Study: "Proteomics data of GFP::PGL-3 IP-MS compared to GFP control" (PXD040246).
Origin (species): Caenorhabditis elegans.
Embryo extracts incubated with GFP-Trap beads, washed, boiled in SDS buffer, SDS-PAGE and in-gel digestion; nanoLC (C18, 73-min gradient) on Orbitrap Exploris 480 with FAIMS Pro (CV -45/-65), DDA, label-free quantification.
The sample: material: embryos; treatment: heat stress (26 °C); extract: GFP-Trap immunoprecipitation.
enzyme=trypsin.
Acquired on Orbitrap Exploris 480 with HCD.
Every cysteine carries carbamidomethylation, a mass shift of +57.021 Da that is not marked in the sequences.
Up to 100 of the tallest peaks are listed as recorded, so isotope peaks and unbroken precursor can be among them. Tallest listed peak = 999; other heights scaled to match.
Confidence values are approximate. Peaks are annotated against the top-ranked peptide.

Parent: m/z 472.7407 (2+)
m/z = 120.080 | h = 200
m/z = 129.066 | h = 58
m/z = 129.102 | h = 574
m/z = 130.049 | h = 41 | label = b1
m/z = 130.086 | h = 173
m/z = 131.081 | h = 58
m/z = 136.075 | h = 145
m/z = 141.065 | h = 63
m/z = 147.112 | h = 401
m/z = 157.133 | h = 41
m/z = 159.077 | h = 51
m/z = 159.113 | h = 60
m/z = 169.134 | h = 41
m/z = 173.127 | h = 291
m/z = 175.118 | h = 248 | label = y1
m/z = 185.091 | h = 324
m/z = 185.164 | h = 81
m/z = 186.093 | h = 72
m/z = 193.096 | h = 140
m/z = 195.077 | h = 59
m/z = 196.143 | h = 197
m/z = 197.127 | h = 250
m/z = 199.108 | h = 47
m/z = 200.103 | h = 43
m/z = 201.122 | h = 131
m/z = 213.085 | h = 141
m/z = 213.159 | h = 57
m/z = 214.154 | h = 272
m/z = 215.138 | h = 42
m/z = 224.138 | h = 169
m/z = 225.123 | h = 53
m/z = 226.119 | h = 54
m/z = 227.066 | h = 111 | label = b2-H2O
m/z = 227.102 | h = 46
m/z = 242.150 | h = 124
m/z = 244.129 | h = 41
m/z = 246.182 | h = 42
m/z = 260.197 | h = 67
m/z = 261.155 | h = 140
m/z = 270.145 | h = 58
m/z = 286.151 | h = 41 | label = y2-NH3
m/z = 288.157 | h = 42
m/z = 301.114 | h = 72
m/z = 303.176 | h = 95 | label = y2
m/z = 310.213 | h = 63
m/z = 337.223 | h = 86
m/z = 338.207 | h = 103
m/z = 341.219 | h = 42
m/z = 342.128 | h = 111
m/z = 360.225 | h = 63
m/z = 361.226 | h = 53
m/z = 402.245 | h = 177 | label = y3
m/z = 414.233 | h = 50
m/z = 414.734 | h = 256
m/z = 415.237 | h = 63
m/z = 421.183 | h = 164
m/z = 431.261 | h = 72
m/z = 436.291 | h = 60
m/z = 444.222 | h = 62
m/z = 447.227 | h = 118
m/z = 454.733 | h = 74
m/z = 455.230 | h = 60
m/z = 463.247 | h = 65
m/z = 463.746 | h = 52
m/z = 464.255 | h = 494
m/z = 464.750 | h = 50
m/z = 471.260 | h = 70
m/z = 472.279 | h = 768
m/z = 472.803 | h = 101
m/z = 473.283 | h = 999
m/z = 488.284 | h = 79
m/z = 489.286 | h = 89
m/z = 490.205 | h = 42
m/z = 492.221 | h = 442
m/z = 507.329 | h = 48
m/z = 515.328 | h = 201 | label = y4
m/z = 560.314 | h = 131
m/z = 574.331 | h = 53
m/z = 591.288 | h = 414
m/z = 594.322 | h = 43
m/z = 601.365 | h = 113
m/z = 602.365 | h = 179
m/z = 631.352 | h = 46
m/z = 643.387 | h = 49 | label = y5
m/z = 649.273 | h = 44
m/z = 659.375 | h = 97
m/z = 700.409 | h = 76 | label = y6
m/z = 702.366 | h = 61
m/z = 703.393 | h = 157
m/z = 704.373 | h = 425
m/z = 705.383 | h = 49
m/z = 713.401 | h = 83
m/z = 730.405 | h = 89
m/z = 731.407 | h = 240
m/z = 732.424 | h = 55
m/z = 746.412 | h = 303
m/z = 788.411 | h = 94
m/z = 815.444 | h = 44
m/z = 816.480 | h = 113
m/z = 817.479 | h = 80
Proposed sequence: [Acetyl]-SDGQLVQR
Match probability: 0.90
Other contenders: n/a
Mods: acetylation on the N-terminus | Calculated mass: 943.4723 Da | Share of listed intensity explained: 8% | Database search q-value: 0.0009 | Measured neutral mass: 943.467 Da | Order not shown by the fragments: none